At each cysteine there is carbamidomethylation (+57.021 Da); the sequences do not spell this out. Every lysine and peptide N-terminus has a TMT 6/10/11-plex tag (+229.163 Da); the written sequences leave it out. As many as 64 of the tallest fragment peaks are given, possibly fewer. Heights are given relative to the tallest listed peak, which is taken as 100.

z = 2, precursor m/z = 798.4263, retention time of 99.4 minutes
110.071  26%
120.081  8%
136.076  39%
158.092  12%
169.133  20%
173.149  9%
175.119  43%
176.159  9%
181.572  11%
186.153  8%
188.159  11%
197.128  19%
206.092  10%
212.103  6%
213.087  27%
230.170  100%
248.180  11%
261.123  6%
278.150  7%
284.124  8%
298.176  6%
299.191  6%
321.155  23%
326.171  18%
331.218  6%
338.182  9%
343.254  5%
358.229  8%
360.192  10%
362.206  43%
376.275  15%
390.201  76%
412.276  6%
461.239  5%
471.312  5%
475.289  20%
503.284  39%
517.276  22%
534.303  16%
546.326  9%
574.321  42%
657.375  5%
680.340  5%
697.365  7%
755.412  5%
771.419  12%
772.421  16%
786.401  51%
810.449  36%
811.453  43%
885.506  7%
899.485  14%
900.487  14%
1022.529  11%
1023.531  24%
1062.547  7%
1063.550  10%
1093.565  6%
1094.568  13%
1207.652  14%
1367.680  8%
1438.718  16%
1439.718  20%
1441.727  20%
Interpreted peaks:
| m/z | ion |
|---|---|
| 175.12 | y1 +R |
| 338.18 | y2 +Y |
| 534.30 | y4 +PV |
| 697.37 | y5 +Y |
| 810.45 | y6 +I |
| 1022.53 | y8 +PD |
| 1093.57 | y9 +A |
| 390.20 | b1 +C |
| 503.28 | b2 +L |
| 574.32 | b3 +A |
| 786.40 | b5 +PD |
| 899.49 | b6 +I |
| 1062.55 | b7 +Y |
| 158.09 | y1-NH3 |
| 321.16 | y2-NH3 |
| 517.28 | y4-NH3 |
| 680.34 | y5-NH3 |
| 362.21 | a1 |
| 475.29 | a2 |
| 546.33 | a3 |
| 169.13 | internal PV-CO |
| 197.13 | internal PV |
| 213.09 | internal PD |
| 261.12 | internal YP |
| 284.12 | internal APD |
| 326.17 | internal PDI |
| 360.19 | internal YPV |
| 136.08 | imm(Y) |
| 230.17 | tag ion |
| 900.49 | b6 13C |
Top hit: CLAPDIYPVYR
ID confidence: 0.99
Also possible: nothing close
Mods: only the fixed ones
Formula: C71[13C]4H115N16[15N]O19S
Bonds covered: 8 of 10
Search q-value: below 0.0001

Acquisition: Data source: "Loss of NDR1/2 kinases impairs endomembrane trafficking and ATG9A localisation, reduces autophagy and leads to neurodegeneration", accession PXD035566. The sample was prepared from Mus musculus. Hippocampus lysis, trypsin digestion, TMT 10-plex labelling, pooling, C18 cleanup, sequential TiO2/Fe-NTA phosphoenrichment (flow-through for total proteome), high-pH reversed-phase fractionation; DDA on Orbitrap Eclipse with HCD MS2 or SPS MS3. Experimental condition: strain: C57BL/6J background; material: hippocampus; time: postnatal day 20; extract: total proteome (phospho-enrichment flow-through), high-pH reversed-phase fraction; tmt mix: 5 control and 5 Ndr1/2 double knockout hippocampi; fraction: high-pH fraction 4. Digestion was done with trypsin. Spectra were recorded on Orbitrap Eclipse using HCD fragmentation.